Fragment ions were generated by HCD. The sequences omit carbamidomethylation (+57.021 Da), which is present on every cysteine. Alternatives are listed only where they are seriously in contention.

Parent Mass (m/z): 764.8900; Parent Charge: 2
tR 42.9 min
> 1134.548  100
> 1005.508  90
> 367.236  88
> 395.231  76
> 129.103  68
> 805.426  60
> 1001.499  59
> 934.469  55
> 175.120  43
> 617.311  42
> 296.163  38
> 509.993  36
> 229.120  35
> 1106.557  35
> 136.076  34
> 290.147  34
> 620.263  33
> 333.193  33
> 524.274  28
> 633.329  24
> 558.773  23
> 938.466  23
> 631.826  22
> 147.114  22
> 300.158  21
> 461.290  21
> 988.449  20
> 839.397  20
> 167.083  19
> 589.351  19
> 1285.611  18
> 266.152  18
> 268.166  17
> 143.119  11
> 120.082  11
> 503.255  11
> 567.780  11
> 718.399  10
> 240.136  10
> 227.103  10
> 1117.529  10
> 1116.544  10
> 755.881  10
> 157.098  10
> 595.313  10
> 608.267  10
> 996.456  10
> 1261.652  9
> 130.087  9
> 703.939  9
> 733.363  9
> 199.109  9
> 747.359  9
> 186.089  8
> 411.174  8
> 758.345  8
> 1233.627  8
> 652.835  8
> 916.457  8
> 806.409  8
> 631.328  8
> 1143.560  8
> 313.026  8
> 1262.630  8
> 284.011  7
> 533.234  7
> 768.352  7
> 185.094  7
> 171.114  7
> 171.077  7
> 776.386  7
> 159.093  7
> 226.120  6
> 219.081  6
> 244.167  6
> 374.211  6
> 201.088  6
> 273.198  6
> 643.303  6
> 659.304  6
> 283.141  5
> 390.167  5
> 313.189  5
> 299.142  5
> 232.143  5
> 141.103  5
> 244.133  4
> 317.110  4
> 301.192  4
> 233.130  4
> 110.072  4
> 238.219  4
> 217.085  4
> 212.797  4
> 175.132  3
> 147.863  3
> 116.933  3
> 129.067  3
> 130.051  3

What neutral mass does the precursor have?
Mass (neutral) 1527.765 Da, computed as (m/z − 1.00728) × 2.

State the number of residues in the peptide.
13 amino acid residues.

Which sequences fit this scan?
1. (-17.03)-QLAVEAESEQKWK (very strong)

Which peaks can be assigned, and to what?
ion	m/z
y1	147.114
y2	333.193
y3	461.290
y4	589.351
y5	718.399
y6	805.426
y7	934.469
y8	1005.508
y8++	503.255
y9	1134.548
y9++	567.780
y10	1233.627
y10++	617.311
y11++	652.835
b3	296.163
b4	395.231
b5	524.274
b6	595.313
y1-H2O	129.103
y1-NH3	130.087
y7-H2O	916.457
y9-H2O	1116.544
y9-NH3	1117.529
y9-H2O++	558.773
a3	268.166
a4	367.236
precursor-H2O++	755.881
internal-AV-CO	143.119
internal-AV	171.114
internal-EA	201.088
internal-ES	217.085
internal-VE	229.120
internal-AVE	300.158
W immonium	159.093